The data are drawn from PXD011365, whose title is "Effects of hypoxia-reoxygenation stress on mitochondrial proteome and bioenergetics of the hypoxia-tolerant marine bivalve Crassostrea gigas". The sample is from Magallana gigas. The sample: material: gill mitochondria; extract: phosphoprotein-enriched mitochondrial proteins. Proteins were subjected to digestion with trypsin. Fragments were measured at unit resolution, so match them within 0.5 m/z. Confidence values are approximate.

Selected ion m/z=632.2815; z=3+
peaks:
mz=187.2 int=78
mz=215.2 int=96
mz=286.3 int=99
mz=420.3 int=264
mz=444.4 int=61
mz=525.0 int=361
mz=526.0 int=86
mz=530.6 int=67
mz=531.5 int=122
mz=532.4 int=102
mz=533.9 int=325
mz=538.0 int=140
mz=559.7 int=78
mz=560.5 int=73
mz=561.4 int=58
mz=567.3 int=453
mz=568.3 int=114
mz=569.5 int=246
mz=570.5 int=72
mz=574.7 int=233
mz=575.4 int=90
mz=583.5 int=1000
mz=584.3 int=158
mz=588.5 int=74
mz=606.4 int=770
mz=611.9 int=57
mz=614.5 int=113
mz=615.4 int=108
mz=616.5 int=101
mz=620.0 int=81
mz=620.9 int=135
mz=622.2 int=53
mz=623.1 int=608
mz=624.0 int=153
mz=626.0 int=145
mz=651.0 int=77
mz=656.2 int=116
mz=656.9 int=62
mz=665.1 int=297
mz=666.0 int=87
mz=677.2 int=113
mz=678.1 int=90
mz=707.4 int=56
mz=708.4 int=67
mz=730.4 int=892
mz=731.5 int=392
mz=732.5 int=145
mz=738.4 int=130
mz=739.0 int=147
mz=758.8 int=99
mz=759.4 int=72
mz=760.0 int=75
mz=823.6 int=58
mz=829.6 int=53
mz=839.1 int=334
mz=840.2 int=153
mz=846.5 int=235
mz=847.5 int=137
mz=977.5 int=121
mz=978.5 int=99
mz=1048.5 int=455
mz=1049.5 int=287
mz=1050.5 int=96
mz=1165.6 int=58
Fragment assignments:
| m/z | ion |
|---|---|
| 420.3 | y4+ |
| 567.3 | y5+ +F |
| 730.4 | y6+ +Y |
| 829.6 | y7+ +V |
| 823.6 | b6+ |
| 533.9 | b8++ +EN |
| 1165.6 | b9+ +V |
| 583.5 | b9++ |
| 665.1 | b10++ +Y |
| 738.4 | b11++ +F |
| 525.0 | b8-H2O++ |
| 568.3 | y5+ M+1 |
| 731.5 | y6+ M+1 |
Call: C[Carbamidomethyl]EKEFEENVYFGTSR [0.90]
Modified residues: carbamidomethylation on C1
Calculated monoisotopic mass: 1893.8203 Da
Backbone bonds with an ion: 5 of 14
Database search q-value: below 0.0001
Neutral mass: 1893.823 Da
Stretches of unproven order: C1-E6, E7-N8, G12-R15